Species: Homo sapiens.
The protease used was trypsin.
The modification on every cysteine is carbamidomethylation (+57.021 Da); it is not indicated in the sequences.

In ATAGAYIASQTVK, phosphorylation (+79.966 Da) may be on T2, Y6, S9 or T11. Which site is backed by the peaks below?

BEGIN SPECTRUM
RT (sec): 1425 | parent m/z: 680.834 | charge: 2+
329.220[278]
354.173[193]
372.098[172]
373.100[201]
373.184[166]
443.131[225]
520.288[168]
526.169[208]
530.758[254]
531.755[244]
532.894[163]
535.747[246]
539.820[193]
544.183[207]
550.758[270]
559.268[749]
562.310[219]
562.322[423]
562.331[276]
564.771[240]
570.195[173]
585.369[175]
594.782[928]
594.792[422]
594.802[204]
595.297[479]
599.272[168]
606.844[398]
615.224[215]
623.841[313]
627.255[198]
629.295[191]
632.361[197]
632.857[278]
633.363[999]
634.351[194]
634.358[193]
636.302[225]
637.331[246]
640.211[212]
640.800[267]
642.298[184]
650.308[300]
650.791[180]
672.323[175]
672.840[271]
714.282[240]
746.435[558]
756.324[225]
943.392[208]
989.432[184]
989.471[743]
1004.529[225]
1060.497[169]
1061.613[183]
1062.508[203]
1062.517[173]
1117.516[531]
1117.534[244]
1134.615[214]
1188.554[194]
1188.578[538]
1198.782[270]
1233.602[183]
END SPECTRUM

There is a fit between y5 at 562.322, y6 at 633.363 and y7 at 746.435 and Y6, and none between y5 at 562.322, y6 at 633.363 and y7 at 746.435 and S9. The assignment to Y6 agrees with y10^2 at 559.268, y11^2 at 594.782 and y8 at 989.471, while the assignment to T2 does not. On the basis of y5 at 562.322, y6 at 633.363 and y7 at 746.435, the site that fits is Y6, not T11. The modified residue is Y6: ATAGAY[Phospho]IASQTVK.

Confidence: 99%
What each peak is: 562.322 = y5; 633.363 = y6; 746.435 = y7; 989.471 = y8; 1060.497 = y9; 530.758 = y9^2; 1117.534 = y10; 559.268 = y10^2; 1188.554 = y11; 594.782 = y11^2; 615.224 = b6; 329.220 = y3-18; 550.758 = y10-17^2; 636.302 = y12-18^2; 354.173 = b5-18; 672.323 = precursor-17^2; 372.098 = int. GAY[Phospho]; 443.131 = int. AGAY[Phospho]